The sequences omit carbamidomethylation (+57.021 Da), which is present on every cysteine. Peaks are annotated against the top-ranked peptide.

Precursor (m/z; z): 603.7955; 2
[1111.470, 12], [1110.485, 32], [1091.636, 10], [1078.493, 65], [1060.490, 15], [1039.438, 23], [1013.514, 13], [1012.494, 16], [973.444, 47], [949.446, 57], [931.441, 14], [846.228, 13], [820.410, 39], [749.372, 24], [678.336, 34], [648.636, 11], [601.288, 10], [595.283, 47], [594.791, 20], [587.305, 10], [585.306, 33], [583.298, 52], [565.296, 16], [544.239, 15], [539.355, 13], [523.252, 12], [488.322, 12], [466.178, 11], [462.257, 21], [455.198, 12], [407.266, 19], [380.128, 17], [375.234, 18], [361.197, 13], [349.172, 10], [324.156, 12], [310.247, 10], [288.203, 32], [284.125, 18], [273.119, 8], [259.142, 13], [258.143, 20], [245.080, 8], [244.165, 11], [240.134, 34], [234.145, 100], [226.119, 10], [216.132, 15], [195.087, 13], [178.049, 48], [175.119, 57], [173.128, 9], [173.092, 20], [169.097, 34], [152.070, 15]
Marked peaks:
y2+ +SK: 234.145
y3+ +D: 349.172
y4+ +L: 462.257
y6+ +SE: 678.336
y7+ +A: 749.372
y8+ +A: 820.410
y9+ +E: 949.446
y10+ +E: 1078.493
b2+ +KE: 258.143
b9+: 973.444
b10+ +S: 1060.490
y2-H2O+: 216.132
y9-H2O+: 931.441
b2-H2O+: 240.134
parent-H2O++: 594.791
parent-NH3++: 595.283
Sequences that fit:
1. KEEAASELDSK - very high, 99%
Elemental formula: C49H83N13O22
Precursor mass error: -0.9 ppm
Share of listed intensity explained: 44%
Backbone bonds with an ion: 9 of 10
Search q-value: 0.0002
Order not fixed by the main ion series: S6-E7

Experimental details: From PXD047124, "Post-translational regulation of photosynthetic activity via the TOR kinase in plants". Biological source: Nicotiana benthamiana. Recorded for this sample: material: leaf; treatment: biotin labelling; time: 30 min; extract: streptavidin enrichment of biotinylated proteins. Digested with trypsin. Mass spectrometer Q Exactive, fragmentation HCD.